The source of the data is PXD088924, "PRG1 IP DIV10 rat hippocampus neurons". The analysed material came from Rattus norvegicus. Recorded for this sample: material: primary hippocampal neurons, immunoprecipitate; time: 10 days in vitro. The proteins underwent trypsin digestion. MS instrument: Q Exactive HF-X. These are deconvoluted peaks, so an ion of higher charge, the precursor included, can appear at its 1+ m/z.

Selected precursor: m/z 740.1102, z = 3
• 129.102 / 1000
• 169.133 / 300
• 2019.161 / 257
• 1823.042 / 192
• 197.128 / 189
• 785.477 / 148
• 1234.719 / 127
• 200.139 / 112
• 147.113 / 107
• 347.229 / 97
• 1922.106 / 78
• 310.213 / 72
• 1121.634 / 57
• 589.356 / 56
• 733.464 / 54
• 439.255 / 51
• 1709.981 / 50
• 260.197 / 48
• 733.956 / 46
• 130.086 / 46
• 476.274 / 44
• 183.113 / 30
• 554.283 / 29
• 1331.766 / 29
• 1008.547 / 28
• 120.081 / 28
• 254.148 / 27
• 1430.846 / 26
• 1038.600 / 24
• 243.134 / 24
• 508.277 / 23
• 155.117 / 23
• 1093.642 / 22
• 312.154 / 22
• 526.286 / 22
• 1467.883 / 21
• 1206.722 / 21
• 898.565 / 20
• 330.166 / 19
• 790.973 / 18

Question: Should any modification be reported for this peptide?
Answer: The answer is no.

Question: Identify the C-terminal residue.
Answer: Lysine, written K.

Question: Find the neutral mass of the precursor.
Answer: Neutral mass: 2217.309 Da; formula: (m/z − 1.00728) × 3.

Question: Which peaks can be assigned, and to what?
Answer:
  129.102 y1-H2O
  130.086 y1-NH3
  147.113 y1
  183.113 b2-NH3
  200.139 b2
  260.197 y2
  310.213 int PVL
  312.154 int LES-H2O
  330.166 int LES
  347.229 y3
  439.255 int PVLE
  476.274 y4
  526.286 int PVLES
  554.283 int PVLED
  589.356 y5
  733.464 y13++
  785.477 y7
  790.973 y14++
  898.565 y8
  1709.981 y15

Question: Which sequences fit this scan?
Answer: AKPVLEDLRQGLLPVLESLK
Confidence in the match: confident

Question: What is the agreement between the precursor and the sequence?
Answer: The calculated m/z is 740.1105, so the error is -0.4 ppm.